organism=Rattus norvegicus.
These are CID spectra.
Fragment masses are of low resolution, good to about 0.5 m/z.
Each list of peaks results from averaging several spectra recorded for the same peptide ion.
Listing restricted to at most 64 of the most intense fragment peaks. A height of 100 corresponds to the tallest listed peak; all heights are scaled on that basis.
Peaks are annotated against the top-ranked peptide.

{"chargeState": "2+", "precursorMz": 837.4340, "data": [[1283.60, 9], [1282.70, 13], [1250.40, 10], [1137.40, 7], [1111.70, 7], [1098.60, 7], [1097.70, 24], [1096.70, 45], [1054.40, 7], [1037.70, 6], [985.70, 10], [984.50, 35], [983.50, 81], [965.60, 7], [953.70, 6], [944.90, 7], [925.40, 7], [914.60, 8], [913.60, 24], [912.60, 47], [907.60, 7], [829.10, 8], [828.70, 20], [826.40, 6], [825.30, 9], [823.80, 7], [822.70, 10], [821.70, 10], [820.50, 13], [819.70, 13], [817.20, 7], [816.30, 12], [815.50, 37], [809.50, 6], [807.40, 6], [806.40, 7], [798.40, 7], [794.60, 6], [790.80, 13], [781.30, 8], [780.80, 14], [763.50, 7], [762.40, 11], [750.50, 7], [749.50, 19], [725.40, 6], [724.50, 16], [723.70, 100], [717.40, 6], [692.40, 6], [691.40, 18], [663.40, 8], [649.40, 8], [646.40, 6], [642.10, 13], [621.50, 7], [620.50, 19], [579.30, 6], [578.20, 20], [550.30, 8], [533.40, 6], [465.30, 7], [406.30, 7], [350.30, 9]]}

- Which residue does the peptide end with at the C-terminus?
  It is lysine (K).

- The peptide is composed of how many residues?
  The peptide has 13 residues.

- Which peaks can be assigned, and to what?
  406.30 is y3, 620.50 is y5, 749.50 is y6, 912.60 is y7, 983.50 is y8, 1096.70 is y9, 1282.70 is y10, 642.10 is y10²⁺, 723.70 is y11²⁺, 578.20 is b4, 691.40 is b5, 762.40 is b6, 925.40 is b7, 1054.40 is b8, 965.60 is y8-H2O, 907.60 is b7-H2O, 550.30 is a4, 663.40 is a5, 828.70 is precursor-H2O²⁺, 579.30 is b4 13C, 621.50 is y5 13C, 692.40 is b5 13C, 750.50 is y6 13C, 763.50 is b6 13C, 913.60 is y7 13C, 984.50 is y8 13C, 1097.70 is y9 13C, 1283.60 is y10 13C

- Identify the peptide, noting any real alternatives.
  LDYWLAYETIMKK
How sure: 99%

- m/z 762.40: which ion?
  That's b6 at m/z 762.40, in other words the first 6 residues (LDYWLA), charge 1+.